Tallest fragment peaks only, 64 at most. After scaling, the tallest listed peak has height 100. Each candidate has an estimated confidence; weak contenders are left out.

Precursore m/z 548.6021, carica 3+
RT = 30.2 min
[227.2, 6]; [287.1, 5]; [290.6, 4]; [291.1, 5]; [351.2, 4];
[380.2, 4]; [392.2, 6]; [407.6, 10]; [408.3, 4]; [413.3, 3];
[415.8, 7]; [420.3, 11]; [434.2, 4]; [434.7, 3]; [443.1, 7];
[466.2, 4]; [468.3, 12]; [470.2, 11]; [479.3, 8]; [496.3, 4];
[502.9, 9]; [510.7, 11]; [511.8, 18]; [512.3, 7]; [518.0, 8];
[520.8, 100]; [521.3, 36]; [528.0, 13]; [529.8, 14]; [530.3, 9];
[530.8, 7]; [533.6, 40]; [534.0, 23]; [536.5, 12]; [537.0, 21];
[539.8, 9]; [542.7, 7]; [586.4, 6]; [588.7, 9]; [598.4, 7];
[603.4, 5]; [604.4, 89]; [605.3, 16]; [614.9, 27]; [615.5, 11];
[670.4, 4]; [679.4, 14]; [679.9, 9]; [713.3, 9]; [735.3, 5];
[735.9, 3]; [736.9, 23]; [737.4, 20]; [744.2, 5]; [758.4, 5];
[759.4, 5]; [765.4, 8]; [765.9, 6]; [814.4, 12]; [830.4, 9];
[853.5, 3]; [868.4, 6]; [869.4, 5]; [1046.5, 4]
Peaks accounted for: 392.2 is b1+ | 407.6 is y7++ | 413.3 is y3+ | 466.2 is b6++ | 470.2 is y4+ | 511.8 is y9-H2O++ | 520.8 is y9++ | 586.4 is b3-H2O+ | 598.4 is y5+ | 604.4 is b3+ | 605.3 is b3+ iso1 | 713.3 is y6+ | 735.3 is b11++ | 814.4 is y7+ | 830.4 is b5+ | 1046.5 is b7+
Proposed sequence: (+304.21)-SPDPETDQGTHR
Estimated probability: 0.99
Alternatives: none
Chemical formula: C61[13C]7H107N19[15N]2O26
Theoretical neutral mass: 1642.7872 Da
Mass error: -1.6 ppm
Share of listed intensity explained: 39%
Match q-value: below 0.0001
Protein: alpha-mannosidase (KY5_6388c, A0A291QIR7)
Position in protein: 886-897
Organism: Streptomyces formicae
Precursor neutral mass: 1642.784 Da

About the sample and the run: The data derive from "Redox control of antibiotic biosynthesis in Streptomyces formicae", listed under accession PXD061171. organism=Streptomyces formicae. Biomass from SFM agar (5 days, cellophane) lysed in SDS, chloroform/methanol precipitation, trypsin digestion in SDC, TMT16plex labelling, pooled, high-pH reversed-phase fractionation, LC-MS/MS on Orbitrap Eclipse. The sample: material: whole-cell biomass; medium: SFM agar; time: 5 days growth. Proteins were cut into peptides with trypsin. Mass spectrometer Orbitrap Eclipse, fragmentation CID. Fragment masses are of low resolution, good to about 0.5 m/z.